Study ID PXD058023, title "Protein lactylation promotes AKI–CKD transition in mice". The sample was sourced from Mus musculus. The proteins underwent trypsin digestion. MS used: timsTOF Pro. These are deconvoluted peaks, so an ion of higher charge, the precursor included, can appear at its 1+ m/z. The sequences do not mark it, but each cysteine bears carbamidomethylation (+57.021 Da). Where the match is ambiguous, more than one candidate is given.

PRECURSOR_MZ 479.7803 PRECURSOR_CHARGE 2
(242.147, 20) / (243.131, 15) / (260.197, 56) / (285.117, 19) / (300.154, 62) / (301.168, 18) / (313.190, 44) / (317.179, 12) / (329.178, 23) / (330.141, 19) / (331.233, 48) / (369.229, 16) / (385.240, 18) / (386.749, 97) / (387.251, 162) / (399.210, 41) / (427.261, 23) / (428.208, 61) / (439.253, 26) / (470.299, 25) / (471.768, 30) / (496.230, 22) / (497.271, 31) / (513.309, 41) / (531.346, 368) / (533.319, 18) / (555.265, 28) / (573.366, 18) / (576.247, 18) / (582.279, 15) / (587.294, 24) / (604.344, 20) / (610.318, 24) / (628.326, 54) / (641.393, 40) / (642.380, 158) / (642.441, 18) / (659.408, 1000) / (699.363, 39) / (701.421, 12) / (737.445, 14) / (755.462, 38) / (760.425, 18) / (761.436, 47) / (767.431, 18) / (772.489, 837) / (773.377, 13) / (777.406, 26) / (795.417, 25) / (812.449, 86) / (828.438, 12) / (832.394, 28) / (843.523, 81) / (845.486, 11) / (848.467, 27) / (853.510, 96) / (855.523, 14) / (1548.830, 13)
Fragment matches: 260.20 is y2 +LK, 331.23 is y3 +A, 531.35 is y4 +K[+72.0211], 659.41 is y5 +Q, 772.49 is y6 +L, 386.75 is y6(2+), 843.52 is y7 +A, 300.15 is b3 +DAL, 428.21 is b4 +Q, 628.33 is b5 +K[+72.0211], 699.36 is b6 +A, 812.45 is b7 +L, 642.38 is y5-17, 755.46 is y6-17, 610.32 is b5-18, 795.42 is b7-17, 242.15 is internal-LQ, 329.18 is internal-QK[+72.0211], 385.24 is internal-K[+72.0211]AL
Rank 1: DALQK[+72.0211]ALK
Confidence in the match: 75%